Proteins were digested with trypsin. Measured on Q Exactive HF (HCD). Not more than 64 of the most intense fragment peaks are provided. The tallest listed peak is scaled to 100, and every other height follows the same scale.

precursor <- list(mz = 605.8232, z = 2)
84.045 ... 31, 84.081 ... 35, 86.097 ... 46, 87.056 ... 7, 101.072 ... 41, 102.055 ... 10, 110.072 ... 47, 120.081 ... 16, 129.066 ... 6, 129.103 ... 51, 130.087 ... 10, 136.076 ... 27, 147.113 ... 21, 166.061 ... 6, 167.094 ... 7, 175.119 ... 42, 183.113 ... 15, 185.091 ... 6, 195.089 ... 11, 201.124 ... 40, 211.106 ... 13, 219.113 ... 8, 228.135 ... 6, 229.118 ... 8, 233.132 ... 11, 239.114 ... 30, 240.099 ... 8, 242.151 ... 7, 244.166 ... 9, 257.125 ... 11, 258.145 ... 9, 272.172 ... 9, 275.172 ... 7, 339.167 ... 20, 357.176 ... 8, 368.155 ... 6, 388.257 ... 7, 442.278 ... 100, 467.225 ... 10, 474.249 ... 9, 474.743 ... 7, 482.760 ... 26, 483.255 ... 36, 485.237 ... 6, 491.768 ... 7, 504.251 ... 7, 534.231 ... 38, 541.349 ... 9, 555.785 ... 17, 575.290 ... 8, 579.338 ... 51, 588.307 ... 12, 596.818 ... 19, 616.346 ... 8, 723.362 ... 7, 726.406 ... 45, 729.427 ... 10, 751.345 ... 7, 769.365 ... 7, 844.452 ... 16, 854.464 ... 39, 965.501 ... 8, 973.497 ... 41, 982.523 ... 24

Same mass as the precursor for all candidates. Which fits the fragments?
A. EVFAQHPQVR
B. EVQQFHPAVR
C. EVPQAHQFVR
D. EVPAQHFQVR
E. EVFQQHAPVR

The answer is B. How many b and y ions does each candidate match? 5 for A, 11 for B, 4 for C, 4 for D and 8 for E.

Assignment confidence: 99%
Ion assignments: 175.12 -> y1, 442.28 -> y4, 579.34 -> y5, 726.41 -> y6, 854.46 -> y7, 982.52 -> y8, 491.77 -> y8^2, 229.12 -> b2, 357.18 -> b3, 485.24 -> b4, 769.37 -> b6, 965.50 -> y8-NH3, 483.26 -> y8-NH3^2, 211.11 -> b2-H2O, 339.17 -> b3-H2O, 467.23 -> b4-H2O, 102.06 -> a1, 201.12 -> a2, 596.82 -> precursor-H2O^2, 228.14 -> int VQ, 257.13 -> int QQ, 84.05 -> imm. E-H2O, 101.07 -> imm. Q, 110.07 -> imm. H, 120.08 -> imm. F